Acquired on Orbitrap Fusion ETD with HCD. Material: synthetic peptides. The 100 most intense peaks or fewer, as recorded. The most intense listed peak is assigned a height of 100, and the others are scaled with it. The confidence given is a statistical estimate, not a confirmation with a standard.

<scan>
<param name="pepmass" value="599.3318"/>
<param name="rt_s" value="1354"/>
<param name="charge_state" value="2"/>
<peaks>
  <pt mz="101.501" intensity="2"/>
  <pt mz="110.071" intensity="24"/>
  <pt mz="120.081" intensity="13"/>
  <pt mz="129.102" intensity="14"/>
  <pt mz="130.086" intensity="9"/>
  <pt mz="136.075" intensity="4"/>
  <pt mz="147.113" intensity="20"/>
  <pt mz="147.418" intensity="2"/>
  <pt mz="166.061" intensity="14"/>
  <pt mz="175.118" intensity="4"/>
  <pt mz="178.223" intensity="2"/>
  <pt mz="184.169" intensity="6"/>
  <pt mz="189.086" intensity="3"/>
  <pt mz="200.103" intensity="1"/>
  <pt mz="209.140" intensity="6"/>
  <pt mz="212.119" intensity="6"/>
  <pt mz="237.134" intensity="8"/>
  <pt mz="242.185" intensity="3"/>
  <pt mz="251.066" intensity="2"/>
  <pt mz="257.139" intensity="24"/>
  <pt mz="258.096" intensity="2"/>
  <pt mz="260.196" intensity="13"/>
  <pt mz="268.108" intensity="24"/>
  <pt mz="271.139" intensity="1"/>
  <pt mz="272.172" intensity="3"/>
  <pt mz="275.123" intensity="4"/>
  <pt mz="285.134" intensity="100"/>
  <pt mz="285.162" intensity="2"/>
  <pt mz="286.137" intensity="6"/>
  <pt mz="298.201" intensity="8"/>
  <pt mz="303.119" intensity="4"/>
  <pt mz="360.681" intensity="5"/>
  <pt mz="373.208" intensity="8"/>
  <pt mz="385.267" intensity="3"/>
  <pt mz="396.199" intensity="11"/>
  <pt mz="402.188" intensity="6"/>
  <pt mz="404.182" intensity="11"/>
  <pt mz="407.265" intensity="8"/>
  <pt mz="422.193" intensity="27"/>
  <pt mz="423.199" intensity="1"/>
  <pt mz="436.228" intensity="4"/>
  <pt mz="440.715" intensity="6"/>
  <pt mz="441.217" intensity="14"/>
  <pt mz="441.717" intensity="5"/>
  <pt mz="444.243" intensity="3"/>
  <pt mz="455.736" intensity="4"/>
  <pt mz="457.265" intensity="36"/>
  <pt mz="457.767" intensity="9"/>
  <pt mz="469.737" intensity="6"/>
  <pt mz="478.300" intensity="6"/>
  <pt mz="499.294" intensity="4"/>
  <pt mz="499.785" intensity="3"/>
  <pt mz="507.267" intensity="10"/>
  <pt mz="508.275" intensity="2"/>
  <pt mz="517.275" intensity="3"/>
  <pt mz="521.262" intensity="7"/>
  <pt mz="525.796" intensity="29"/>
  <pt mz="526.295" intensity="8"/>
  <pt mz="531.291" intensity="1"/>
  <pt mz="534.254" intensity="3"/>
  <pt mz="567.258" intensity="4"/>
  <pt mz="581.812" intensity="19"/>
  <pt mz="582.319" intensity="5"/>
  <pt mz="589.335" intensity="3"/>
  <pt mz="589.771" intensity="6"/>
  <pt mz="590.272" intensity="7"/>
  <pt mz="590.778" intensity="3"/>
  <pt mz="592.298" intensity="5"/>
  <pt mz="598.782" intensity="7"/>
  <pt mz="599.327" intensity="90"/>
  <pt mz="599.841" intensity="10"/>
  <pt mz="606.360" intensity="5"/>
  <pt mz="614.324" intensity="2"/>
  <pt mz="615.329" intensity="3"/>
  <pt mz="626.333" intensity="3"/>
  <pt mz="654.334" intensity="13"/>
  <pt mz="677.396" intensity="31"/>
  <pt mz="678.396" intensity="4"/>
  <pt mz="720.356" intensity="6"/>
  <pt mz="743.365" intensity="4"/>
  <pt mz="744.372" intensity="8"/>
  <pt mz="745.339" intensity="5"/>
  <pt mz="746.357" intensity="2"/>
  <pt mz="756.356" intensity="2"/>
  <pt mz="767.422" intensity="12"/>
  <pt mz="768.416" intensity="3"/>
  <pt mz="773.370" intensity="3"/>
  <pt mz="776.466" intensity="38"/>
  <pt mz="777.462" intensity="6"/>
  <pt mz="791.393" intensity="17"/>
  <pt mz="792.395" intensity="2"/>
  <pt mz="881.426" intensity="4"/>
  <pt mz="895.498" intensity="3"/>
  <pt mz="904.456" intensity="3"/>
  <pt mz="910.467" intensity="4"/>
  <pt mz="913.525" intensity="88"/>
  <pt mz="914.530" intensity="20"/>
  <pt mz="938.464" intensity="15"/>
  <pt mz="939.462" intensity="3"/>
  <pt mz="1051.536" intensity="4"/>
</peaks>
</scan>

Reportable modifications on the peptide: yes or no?
Negative.

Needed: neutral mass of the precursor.
1196.649 Da, where the mass equals 2 times (m/z − 1.00728).

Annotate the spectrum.
285.134 → b2
599.327 → precursor++
913.525 → y8
776.466 → y7
457.265 → y8++
677.396 → y6
525.796 → y9++
422.193 → b3
257.139 → a2
110.071 → Imm-H
147.113 → y1
914.530 → y8 isotope
791.393 → b7
938.464 → b8
129.102 → y1-H2O
260.196 → y2
120.081 → Imm-F
396.199 → b7++
404.182 → b3-H2O
457.767 → y8++ isotope
130.086 → y1-NH3
407.265 → y3
526.295 → y9++ isotope
237.134 → internal-HV
521.262 → b4
469.737 → b8++
720.356 → b6
777.462 → y7 isotope
209.140 → internal-HV-CO
478.300 → y4
286.137 → b2 isotope
606.360 → y5
592.298 → b5
360.681 → b6++
275.123 → internal-HH
436.228 → internal-HVAQ
678.396 → y6 isotope
910.467 → a8
939.462 → b8 isotope
517.275 → b9-H2O++
242.185 → y2-H2O
589.335 → y5-NH3
792.395 → b7 isotope
200.103 → internal-AQ
423.199 → b3 isotope
271.139 → internal-AQA

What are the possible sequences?
FHHVAQAFLK
Assignment confidence: 99%

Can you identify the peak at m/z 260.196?
The ion observed at m/z 260.196 is y2. It represents the last 2 residues (LK), charge 1+.

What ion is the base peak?
Ion: b2. m/z: 285.134. Corresponds to the first 2 residues (FH), charge 1+.

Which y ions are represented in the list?
y1, y2, y3, y4, y5, y6, y7, y8 and y9.